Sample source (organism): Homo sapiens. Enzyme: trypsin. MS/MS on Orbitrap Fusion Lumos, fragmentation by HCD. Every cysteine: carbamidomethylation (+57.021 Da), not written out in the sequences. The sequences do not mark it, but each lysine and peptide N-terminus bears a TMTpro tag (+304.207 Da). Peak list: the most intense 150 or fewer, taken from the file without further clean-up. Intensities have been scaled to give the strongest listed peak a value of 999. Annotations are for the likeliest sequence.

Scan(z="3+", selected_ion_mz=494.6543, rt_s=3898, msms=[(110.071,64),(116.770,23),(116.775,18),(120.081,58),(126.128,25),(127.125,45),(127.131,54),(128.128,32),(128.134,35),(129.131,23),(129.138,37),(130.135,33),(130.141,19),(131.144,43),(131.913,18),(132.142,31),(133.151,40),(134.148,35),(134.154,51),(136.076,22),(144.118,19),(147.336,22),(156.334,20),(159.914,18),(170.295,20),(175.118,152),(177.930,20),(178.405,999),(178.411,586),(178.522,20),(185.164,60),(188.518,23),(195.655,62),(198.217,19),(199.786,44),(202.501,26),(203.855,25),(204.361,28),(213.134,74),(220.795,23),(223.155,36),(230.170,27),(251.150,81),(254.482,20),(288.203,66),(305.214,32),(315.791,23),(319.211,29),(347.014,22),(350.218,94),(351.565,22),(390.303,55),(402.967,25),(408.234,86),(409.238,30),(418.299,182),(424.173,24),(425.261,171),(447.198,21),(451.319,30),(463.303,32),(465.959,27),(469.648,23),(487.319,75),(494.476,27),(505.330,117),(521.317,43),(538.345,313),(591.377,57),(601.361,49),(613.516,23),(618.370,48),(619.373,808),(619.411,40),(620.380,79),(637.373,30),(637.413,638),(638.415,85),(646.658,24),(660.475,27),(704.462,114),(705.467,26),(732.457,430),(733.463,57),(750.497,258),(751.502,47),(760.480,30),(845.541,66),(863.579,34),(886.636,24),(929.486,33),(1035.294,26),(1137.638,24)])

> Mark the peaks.
110.07 = imm H, 126.13 = reporter, 127.13 = reporter, 127.13 = reporter, 128.13 = reporter, 128.13 = reporter, 129.13 = reporter, 129.14 = reporter, 130.14 = reporter, 130.14 = reporter, 131.14 = reporter, 132.14 = reporter, 133.15 = reporter, 134.15 = reporter, 134.15 = reporter, 175.12 = y1+, 213.13 = y3++, 223.16 = internal-LH-CO, 251.15 = internal-LH, 288.20 = y2+, 305.21 = intact tag, 319.21 = y5++, 350.22 = internal-VLH, 390.30 = a1+, 408.23 = y3-NH3+, 409.24 = y3-NH3+ isotope, 418.30 = b1+, 425.26 = y3+, 463.30 = internal-IVLH, 487.32 = b2-H2O+, 505.33 = b2+, 521.32 = y4-NH3+, 538.35 = y4+, 591.38 = a3+, 601.36 = b3-H2O+, 619.37 = b3+, 620.38 = b3+ isotope, 637.41 = y5+, 638.42 = y5+ isotope, 704.46 = a4+, 705.47 = a4+ isotope, 732.46 = b4+, 733.46 = b4+ isotope, 750.50 = y6+, 751.50 = y6+ isotope, 845.54 = b5+, 863.58 = y7+

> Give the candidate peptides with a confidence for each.
ISNLIVLHLR (confident, 99%)

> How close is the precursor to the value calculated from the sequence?
m/z (calc) = 494.6544; error = -0.2 ppm.

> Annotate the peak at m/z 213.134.
mz=213.134; ion=y3++; description=the last 3 residues (HLR), charge 2+

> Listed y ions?
y1, y2, y3, y4, y5, y6 and y7.

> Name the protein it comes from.
DNA replication licensing factor MCM6 (MCM6, Q14566), residues 723 to 732.